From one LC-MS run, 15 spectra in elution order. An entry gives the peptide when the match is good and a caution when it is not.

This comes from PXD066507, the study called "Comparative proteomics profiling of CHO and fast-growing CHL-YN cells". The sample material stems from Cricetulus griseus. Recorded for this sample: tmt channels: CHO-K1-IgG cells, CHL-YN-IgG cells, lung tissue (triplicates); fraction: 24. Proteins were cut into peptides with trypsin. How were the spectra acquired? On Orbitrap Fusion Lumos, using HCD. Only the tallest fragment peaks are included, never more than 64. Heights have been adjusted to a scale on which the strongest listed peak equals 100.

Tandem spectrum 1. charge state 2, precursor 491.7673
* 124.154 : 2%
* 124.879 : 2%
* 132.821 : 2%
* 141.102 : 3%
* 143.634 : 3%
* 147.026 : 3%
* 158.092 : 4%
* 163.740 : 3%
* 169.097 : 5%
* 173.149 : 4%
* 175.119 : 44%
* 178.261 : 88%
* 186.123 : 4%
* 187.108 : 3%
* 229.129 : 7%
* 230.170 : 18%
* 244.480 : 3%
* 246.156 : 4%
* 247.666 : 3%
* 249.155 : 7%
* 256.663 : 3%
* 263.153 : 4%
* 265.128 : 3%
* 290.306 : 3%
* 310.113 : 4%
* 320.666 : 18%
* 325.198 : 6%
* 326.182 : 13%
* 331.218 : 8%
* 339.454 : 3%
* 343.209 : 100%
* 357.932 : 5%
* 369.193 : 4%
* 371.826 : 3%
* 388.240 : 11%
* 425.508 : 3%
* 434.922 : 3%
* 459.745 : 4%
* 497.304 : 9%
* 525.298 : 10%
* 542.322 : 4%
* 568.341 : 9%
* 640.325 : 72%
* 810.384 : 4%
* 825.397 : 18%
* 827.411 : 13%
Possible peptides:
- (tmt)-TGHDPAR: very likely, 90%
Monoisotopic mass: 981.5195 Da
Mass error: +0.6 ppm
Explained intensity: 62%
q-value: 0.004
Fragment matches:
* 124.154 : 2% [unassigned]
* 124.879 : 2% [unassigned]
* 132.821 : 2% [unassigned]
* 141.102 : 3% [int. PA-CO]
* 143.634 : 3% [unassigned]
* 147.026 : 3% [unassigned]
* 158.092 : 4% [y1-NH3]
* 163.740 : 3% [unassigned]
* 169.097 : 5% [int. PA]
* 173.149 : 4% [unassigned]
* 175.119 : 44% [y1]
* 178.261 : 88% [unassigned]
* 186.123 : 4% [unassigned]
* 187.108 : 3% [unassigned]
* 229.129 : 7% [y2-NH3]
* 230.170 : 18% [tag ion]
* 244.480 : 3% [unassigned]
* 246.156 : 4% [y2]
* 247.666 : 3% [unassigned]
* 249.155 : 7% [unassigned]
* 256.663 : 3% [unassigned]
* 263.153 : 4% [unassigned]
* 265.128 : 3% [unassigned]
* 290.306 : 3% [unassigned]
* 310.113 : 4% [int. GHD]
* 320.666 : 18% [b4^2+]
* 325.198 : 6% [y3-H2O]
* 326.182 : 13% [y3-NH3]
* 331.218 : 8% [b1]
* 339.454 : 3% [unassigned]
* 343.209 : 100% [y3]
* 357.932 : 5% [unassigned]
* 369.193 : 4% [b5^2+]
* 371.826 : 3% [unassigned]
* 388.240 : 11% [b2]
* 425.508 : 3% [unassigned]
* 434.922 : 3% [unassigned]
* 459.745 : 4% [unassigned]
* 497.304 : 9% [a3]
* 525.298 : 10% [b3]
* 542.322 : 4% [unassigned]
* 568.341 : 9% [unassigned]
* 640.325 : 72% [b4]
* 810.384 : 4% [unassigned]
* 825.397 : 18% [unassigned]
* 827.411 : 13% [unassigned]

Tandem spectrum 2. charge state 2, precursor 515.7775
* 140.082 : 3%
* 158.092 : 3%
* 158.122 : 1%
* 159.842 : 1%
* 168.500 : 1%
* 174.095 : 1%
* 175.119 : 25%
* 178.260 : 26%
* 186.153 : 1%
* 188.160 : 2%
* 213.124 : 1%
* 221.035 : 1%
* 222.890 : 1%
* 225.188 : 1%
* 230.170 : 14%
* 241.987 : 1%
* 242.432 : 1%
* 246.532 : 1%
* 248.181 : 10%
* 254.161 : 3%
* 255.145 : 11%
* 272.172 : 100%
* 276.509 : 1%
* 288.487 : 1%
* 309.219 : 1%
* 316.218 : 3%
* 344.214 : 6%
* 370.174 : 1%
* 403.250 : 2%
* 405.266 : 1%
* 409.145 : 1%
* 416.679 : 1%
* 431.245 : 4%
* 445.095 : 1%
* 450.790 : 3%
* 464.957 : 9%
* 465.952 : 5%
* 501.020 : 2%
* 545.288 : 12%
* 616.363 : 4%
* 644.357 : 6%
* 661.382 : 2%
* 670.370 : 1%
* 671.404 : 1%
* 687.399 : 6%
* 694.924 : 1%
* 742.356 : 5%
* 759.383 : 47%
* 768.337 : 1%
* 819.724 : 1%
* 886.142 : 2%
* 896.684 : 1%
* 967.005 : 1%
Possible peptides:
- (tmt)-NSNVDPR: very likely, 90%
Monoisotopic mass: 1029.5406 Da
Mass error: -0.2 ppm
Explained intensity: 71%
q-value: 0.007
Fragment matches:
* 140.082 : 3% [unassigned]
* 158.092 : 3% [y1-NH3]
* 158.122 : 1% [unassigned]
* 159.842 : 1% [unassigned]
* 168.500 : 1% [unassigned]
* 174.095 : 1% [unassigned]
* 175.119 : 25% [y1]
* 178.260 : 26% [unassigned]
* 186.153 : 1% [unassigned]
* 188.160 : 2% [unassigned]
* 213.124 : 1% [unassigned]
* 221.035 : 1% [unassigned]
* 222.890 : 1% [unassigned]
* 225.188 : 1% [unassigned]
* 230.170 : 14% [tag ion]
* 241.987 : 1% [unassigned]
* 242.432 : 1% [unassigned]
* 246.532 : 1% [unassigned]
* 248.181 : 10% [unassigned]
* 254.161 : 3% [y2-H2O]
* 255.145 : 11% [y2-NH3]
* 272.172 : 100% [y2]
* 276.509 : 1% [unassigned]
* 288.487 : 1% [unassigned]
* 309.219 : 1% [unassigned]
* 316.218 : 3% [a1]
* 344.214 : 6% [b1]
* 370.174 : 1% [y3-NH3]
* 403.250 : 2% [a2]
* 405.266 : 1% [unassigned]
* 409.145 : 1% [unassigned]
* 416.679 : 1% [unassigned]
* 431.245 : 4% [b2]
* 445.095 : 1% [unassigned]
* 450.790 : 3% [unassigned]
* 464.957 : 9% [unassigned]
* 465.952 : 5% [unassigned]
* 501.020 : 2% [unassigned]
* 545.288 : 12% [b3]
* 616.363 : 4% [a4]
* 644.357 : 6% [b4]
* 661.382 : 2% [unassigned]
* 670.370 : 1% [unassigned]
* 671.404 : 1% [unassigned]
* 687.399 : 6% [unassigned]
* 694.924 : 1% [unassigned]
* 742.356 : 5% [b5-NH3]
* 759.383 : 47% [b5]
* 768.337 : 1% [unassigned]
* 819.724 : 1% [unassigned]
* 886.142 : 2% [unassigned]
* 896.684 : 1% [unassigned]
* 967.005 : 1% [unassigned]

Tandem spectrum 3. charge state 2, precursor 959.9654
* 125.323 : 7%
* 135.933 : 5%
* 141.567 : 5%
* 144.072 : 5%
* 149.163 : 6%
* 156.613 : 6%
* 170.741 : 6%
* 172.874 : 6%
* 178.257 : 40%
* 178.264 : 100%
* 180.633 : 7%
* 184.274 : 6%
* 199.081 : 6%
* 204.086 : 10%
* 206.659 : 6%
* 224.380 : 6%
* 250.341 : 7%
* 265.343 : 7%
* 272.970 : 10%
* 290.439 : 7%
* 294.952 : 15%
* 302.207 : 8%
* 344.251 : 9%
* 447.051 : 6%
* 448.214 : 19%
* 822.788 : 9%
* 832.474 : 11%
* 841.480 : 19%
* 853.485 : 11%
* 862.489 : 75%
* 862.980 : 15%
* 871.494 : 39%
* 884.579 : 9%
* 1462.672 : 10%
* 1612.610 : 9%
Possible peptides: unidentified

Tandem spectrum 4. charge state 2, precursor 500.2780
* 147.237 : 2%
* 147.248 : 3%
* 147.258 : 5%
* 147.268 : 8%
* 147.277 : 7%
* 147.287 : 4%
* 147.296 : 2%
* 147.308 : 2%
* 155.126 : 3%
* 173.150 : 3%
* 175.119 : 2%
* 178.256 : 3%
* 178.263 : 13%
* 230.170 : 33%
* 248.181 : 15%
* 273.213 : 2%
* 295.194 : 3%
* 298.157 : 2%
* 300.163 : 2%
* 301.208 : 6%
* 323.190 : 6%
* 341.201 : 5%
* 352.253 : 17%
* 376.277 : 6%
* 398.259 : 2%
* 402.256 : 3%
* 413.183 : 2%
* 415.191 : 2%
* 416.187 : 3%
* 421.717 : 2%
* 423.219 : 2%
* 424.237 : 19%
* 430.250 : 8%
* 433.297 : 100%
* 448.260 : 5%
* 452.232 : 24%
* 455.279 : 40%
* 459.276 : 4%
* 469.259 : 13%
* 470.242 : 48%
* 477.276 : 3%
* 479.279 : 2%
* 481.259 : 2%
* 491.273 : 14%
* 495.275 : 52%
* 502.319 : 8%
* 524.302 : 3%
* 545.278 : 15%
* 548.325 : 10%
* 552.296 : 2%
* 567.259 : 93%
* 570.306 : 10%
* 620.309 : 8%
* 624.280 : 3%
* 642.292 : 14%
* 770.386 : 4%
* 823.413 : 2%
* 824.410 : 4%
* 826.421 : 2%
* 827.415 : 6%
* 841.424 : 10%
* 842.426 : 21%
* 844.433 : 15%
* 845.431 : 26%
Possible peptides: none found

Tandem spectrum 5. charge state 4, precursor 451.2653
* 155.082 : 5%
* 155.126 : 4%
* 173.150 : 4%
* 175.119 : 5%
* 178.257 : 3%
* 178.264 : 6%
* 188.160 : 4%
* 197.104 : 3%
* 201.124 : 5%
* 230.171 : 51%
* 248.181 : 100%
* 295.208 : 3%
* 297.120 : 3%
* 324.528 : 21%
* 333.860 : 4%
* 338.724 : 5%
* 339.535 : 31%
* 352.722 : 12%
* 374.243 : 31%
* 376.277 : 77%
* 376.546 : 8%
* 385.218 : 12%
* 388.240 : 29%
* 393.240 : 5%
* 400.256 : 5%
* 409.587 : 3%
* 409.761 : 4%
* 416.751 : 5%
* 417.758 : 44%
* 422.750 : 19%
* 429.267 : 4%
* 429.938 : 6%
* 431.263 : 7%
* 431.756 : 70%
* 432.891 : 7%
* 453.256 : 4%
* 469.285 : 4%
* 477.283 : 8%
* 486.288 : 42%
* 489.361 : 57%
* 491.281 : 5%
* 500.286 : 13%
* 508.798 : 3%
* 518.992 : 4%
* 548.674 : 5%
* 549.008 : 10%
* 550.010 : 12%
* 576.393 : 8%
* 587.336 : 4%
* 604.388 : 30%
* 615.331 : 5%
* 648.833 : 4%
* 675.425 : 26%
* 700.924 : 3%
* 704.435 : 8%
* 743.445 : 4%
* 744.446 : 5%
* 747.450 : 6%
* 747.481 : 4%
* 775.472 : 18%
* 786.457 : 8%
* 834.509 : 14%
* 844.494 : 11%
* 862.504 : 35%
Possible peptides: unknown

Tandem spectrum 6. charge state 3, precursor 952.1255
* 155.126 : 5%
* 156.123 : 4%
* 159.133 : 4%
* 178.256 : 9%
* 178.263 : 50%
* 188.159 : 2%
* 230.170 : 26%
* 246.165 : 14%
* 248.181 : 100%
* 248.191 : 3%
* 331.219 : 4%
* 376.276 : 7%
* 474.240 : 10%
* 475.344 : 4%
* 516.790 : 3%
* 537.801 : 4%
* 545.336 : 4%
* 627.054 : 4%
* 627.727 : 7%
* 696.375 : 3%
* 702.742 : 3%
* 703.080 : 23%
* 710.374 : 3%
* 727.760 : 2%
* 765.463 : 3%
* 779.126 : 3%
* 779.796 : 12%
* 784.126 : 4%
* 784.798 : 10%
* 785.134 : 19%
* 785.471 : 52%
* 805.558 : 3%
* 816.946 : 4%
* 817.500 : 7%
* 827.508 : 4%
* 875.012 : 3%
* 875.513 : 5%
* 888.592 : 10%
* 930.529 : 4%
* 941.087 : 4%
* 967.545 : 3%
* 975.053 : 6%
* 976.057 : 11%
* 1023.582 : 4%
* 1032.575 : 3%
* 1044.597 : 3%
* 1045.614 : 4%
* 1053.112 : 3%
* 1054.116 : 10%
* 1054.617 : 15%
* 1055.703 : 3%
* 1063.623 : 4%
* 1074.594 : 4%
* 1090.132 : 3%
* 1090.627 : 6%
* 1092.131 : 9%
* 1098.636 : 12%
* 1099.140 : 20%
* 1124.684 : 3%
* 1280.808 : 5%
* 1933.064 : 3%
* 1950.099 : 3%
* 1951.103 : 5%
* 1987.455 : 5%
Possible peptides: no confident match

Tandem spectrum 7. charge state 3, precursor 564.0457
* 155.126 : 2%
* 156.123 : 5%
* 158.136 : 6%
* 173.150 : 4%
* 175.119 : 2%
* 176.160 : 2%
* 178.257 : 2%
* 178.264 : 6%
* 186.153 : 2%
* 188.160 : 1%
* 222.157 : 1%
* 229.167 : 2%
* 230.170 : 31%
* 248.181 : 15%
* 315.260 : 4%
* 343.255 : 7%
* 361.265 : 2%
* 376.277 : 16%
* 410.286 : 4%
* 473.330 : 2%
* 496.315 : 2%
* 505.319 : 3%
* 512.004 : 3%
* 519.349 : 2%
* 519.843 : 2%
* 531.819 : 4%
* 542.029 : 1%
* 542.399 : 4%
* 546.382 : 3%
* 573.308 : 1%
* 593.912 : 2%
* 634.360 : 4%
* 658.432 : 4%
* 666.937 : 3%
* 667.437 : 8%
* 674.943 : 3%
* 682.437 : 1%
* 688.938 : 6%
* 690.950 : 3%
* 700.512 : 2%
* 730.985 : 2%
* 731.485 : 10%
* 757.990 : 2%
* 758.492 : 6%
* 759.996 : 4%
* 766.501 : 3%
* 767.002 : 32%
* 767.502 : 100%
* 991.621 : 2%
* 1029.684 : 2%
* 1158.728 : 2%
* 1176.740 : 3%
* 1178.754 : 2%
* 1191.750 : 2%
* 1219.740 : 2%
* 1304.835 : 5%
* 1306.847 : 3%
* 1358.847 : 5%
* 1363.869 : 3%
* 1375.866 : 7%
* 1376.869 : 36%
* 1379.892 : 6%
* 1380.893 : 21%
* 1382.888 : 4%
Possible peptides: no peptide assigned

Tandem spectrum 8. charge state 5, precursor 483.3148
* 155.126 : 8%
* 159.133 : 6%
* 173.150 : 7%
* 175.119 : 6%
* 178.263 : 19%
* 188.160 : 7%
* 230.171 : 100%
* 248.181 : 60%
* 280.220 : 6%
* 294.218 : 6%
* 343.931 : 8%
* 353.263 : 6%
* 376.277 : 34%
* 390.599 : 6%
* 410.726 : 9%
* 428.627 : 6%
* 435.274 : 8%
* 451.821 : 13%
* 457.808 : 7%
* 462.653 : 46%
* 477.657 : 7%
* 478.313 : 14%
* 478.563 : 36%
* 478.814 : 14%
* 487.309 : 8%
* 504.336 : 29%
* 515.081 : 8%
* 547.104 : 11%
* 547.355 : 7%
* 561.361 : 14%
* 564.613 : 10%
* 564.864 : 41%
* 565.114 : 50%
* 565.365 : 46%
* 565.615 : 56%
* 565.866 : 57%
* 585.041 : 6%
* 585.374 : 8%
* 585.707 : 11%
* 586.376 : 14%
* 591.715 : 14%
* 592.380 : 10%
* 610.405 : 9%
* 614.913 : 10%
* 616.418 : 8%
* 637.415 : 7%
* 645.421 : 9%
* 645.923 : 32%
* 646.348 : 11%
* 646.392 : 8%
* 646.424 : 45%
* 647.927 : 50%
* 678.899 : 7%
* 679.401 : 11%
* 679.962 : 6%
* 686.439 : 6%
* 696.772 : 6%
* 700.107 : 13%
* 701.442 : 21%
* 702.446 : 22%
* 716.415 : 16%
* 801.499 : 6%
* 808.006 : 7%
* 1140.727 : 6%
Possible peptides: no peptide assigned

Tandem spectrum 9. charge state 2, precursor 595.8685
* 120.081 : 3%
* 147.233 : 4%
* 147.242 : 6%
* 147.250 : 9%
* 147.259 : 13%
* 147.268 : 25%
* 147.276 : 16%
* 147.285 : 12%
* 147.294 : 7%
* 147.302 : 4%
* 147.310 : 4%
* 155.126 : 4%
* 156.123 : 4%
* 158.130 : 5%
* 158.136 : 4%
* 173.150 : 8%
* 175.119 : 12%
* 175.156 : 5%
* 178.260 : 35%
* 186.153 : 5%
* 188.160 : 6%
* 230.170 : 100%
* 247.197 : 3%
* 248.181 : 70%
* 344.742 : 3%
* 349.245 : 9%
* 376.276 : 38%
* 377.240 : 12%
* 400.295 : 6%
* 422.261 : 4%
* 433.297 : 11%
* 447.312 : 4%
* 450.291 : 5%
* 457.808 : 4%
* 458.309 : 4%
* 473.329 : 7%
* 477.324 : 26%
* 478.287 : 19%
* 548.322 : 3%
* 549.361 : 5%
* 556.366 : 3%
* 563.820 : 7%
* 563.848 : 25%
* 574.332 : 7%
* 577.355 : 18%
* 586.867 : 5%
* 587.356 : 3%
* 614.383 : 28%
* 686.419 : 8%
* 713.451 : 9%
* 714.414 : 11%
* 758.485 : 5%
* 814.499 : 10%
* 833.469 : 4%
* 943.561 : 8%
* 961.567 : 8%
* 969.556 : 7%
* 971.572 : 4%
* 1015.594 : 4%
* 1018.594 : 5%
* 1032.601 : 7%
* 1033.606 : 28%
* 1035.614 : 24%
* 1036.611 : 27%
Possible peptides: unidentified

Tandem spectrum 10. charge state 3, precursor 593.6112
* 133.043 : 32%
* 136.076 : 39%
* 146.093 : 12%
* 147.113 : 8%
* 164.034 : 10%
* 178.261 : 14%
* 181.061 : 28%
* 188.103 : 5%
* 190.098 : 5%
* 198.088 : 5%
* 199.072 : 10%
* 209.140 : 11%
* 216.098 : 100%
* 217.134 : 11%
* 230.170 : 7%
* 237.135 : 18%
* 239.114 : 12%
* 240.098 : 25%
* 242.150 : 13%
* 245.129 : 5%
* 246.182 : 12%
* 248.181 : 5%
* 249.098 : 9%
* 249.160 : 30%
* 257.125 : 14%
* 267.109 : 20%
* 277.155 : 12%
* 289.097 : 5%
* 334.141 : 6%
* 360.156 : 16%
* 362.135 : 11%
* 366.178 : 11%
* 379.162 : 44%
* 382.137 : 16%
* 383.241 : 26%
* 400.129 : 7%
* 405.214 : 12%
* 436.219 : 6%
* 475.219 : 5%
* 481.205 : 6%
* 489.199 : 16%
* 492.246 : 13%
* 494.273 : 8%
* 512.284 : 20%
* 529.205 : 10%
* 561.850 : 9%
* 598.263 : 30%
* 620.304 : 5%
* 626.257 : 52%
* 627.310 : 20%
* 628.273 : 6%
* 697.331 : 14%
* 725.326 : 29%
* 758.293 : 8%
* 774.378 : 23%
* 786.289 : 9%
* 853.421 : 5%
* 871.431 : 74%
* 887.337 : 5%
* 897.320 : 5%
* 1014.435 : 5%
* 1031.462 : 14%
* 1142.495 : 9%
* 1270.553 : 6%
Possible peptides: none found

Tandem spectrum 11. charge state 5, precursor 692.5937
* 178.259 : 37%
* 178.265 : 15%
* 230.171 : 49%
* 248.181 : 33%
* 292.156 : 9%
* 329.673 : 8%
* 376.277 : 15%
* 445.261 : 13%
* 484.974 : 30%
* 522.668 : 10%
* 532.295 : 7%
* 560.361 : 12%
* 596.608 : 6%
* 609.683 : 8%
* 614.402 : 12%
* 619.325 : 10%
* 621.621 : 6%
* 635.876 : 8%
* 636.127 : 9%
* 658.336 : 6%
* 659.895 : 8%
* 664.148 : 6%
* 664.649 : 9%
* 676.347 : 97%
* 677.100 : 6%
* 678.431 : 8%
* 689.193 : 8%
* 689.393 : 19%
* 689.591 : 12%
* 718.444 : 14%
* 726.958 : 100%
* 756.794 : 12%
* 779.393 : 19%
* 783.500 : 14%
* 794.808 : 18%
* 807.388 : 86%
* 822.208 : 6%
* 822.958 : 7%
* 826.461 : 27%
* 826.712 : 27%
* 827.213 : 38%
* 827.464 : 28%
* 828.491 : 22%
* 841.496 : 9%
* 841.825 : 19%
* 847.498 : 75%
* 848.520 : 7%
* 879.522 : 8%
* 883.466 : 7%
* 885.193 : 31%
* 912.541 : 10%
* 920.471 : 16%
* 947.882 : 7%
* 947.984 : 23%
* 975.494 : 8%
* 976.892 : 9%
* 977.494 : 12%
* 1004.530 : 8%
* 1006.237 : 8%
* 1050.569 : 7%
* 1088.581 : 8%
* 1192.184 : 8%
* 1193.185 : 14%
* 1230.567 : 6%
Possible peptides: not identified

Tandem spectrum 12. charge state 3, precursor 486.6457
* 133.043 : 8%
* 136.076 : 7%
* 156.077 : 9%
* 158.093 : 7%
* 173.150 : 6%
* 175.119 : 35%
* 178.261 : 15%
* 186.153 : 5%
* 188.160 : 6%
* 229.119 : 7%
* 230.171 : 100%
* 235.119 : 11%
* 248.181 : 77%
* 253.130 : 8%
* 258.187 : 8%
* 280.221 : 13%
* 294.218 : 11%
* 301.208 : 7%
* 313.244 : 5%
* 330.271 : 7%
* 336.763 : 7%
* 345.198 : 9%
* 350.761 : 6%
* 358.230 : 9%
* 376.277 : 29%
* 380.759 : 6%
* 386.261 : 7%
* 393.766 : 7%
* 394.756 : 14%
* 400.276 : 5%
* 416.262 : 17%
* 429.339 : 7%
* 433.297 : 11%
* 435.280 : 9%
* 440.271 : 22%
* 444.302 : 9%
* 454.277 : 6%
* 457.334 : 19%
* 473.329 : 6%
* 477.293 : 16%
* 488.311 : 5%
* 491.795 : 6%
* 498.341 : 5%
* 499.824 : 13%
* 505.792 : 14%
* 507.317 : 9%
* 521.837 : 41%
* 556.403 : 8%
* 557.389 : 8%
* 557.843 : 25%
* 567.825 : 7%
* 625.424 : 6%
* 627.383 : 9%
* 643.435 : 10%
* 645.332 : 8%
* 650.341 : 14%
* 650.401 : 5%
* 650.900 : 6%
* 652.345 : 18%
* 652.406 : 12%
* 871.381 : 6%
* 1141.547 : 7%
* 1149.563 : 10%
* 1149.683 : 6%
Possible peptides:
- (tmt)-K(tmt)LIGGDLQR: likely, 65%
Fragment matches:
* 133.043 : 8% [unassigned]
* 136.076 : 7% [unassigned]
* 156.077 : 9% [unassigned]
* 158.093 : 7% [y1-NH3]
* 173.150 : 6% [unassigned]
* 175.119 : 35% [y1]
* 178.261 : 15% [unassigned]
* 186.153 : 5% [unassigned]
* 188.160 : 6% [unassigned]
* 229.119 : 7% [unassigned]
* 230.171 : 100% [tag ion]
* 235.119 : 11% [unassigned]
* 248.181 : 77% [unassigned]
* 253.130 : 8% [unassigned]
* 258.187 : 8% [unassigned]
* 280.221 : 13% [unassigned]
* 294.218 : 11% [b1^2+]
* 301.208 : 7% [unassigned]
* 313.244 : 5% [unassigned]
* 330.271 : 7% [unassigned]
* 336.763 : 7% [unassigned]
* 345.198 : 9% [unassigned]
* 350.761 : 6% [b2^2+]
* 358.230 : 9% [unassigned]
* 376.277 : 29% [unassigned]
* 380.759 : 6% [unassigned]
* 386.261 : 7% [unassigned]
* 393.766 : 7% [unassigned]
* 394.756 : 14% [unassigned]
* 400.276 : 5% [unassigned]
* 416.262 : 17% [y3]
* 429.339 : 7% [unassigned]
* 433.297 : 11% [unassigned]
* 435.280 : 9% [unassigned]
* 440.271 : 22% [unassigned]
* 444.302 : 9% [unassigned]
* 454.277 : 6% [unassigned]
* 457.334 : 19% [unassigned]
* 473.329 : 6% [unassigned]
* 477.293 : 16% [unassigned]
* 488.311 : 5% [unassigned]
* 491.795 : 6% [unassigned]
* 498.341 : 5% [unassigned]
* 499.824 : 13% [unassigned]
* 505.792 : 14% [unassigned]
* 507.317 : 9% [unassigned]
* 521.837 : 41% [b6^2+]
* 556.403 : 8% [unassigned]
* 557.389 : 8% [unassigned]
* 557.843 : 25% [unassigned]
* 567.825 : 7% [unassigned]
* 625.424 : 6% [unassigned]
* 627.383 : 9% [unassigned]
* 643.435 : 10% [unassigned]
* 645.332 : 8% [y6]
* 650.341 : 14% [unassigned]
* 650.401 : 5% [unassigned]
* 650.900 : 6% [unassigned]
* 652.345 : 18% [unassigned]
* 652.406 : 12% [unassigned]
* 871.381 : 6% [unassigned]
* 1141.547 : 7% [unassigned]
* 1149.563 : 10% [unassigned]
* 1149.683 : 6% [unassigned]

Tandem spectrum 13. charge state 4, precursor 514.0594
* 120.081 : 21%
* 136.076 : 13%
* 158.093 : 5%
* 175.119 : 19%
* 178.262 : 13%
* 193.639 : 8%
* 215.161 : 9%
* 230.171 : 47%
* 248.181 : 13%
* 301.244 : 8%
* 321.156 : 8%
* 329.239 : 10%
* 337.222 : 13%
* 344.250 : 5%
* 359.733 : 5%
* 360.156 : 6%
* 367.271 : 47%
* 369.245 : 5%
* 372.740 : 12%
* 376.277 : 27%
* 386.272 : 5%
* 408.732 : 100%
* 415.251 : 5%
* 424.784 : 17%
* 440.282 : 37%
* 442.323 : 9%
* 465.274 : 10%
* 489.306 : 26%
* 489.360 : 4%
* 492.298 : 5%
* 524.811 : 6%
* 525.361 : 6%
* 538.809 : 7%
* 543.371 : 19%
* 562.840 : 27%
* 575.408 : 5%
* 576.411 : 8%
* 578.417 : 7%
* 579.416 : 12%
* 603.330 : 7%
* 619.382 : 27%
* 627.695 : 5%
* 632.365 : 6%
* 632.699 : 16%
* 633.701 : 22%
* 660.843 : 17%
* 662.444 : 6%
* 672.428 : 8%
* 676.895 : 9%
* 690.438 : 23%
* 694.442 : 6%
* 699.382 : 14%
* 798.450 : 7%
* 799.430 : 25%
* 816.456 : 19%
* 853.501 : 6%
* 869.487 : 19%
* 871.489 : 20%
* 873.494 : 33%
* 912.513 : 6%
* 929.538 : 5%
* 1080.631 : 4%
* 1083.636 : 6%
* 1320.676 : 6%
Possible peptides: not identified

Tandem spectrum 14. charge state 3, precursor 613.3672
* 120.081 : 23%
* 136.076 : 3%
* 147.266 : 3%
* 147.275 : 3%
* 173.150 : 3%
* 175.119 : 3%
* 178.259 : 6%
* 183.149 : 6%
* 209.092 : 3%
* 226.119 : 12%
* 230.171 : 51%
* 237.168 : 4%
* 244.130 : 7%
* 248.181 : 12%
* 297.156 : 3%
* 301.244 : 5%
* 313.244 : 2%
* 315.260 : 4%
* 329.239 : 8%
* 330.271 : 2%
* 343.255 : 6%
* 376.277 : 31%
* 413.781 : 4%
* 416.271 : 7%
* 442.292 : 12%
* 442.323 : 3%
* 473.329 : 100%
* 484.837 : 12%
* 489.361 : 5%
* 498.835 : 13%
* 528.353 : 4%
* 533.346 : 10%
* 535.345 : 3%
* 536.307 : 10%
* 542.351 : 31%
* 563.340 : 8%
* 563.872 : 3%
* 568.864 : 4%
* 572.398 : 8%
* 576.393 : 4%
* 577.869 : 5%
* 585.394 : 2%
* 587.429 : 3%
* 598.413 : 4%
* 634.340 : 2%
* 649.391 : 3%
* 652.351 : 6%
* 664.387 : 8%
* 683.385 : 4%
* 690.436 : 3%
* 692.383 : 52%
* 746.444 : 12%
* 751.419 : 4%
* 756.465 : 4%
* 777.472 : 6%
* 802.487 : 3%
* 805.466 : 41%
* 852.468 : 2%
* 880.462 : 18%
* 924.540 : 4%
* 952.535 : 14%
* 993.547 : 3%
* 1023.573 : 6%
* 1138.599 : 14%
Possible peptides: no confident match

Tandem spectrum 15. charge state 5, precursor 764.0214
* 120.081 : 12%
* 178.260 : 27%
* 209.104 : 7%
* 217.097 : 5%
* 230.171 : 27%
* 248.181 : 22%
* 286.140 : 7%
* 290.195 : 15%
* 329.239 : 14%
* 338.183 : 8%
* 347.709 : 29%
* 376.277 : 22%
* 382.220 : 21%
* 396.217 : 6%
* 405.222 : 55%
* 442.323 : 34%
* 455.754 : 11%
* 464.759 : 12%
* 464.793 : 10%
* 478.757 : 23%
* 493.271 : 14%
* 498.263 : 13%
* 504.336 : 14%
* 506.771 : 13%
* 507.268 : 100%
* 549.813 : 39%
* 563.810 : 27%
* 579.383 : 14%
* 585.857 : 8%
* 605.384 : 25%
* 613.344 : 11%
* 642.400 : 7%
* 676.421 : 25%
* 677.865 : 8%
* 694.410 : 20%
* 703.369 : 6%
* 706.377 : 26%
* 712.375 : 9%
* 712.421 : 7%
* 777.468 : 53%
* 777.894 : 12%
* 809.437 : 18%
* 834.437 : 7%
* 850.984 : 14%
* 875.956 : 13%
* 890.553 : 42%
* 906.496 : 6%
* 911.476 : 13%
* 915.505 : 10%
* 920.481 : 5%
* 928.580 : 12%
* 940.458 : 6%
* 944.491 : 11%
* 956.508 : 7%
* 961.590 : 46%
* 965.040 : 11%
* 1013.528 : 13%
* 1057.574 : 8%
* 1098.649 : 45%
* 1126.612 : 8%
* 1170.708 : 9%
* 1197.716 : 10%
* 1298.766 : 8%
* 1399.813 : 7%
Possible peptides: not identified